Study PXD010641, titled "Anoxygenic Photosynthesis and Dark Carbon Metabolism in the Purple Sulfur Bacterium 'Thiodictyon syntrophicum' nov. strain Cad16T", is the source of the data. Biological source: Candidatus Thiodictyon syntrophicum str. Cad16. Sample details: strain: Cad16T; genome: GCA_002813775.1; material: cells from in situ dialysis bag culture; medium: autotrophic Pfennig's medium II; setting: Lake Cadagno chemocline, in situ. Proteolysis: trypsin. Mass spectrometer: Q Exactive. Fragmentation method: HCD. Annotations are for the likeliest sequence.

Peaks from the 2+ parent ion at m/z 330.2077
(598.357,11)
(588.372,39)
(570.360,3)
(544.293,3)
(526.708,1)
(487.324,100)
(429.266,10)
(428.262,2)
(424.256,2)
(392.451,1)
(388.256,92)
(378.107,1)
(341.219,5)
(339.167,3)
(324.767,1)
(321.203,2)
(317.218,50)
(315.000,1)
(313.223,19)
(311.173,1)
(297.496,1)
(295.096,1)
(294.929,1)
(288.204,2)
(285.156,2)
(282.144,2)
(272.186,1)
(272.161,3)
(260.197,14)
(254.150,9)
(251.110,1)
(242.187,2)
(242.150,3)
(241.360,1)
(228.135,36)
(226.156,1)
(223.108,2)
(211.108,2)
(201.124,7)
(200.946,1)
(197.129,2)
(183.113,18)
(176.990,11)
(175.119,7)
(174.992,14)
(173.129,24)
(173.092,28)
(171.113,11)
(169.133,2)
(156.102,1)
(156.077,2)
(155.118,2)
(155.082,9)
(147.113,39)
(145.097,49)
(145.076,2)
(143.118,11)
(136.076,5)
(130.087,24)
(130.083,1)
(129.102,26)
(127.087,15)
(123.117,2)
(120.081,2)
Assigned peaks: 129.102 [y1-H2O+], 130.087 [y1-NH3+], 143.118 [int. VA-CO], 145.097 [a2+], 147.113 [y1+], 155.082 [b2-H2O+], 171.113 [int. VA], 173.092 [b2+], 173.129 [int. TV-CO], 183.113 [int. TV-H2O], 201.124 [int. TV], 228.135 [int. VAG], 242.150 [int. AGL], 242.187 [y2-H2O+], 254.150 [b3-H2O+], 260.197 [y2+], 272.161 [b3+], 317.218 [y3+], 321.203 [precursor-H2O++], 341.219 [int. VAGL], 388.256 [y4+], 487.324 [y5+], 570.360 [y6-H2O+], 588.372 [y6+]
Sequence: ATVAGLK
How sure: firm
Molecular formula: C29H54N8O9; Theoretical neutral mass: 658.4014 Da; Mass error: -0.8 ppm; Source protein: Small ribosomal subunit protein uS5 (rpsE, A0A2K8UDI1); Precursor neutral mass: 658.401 Da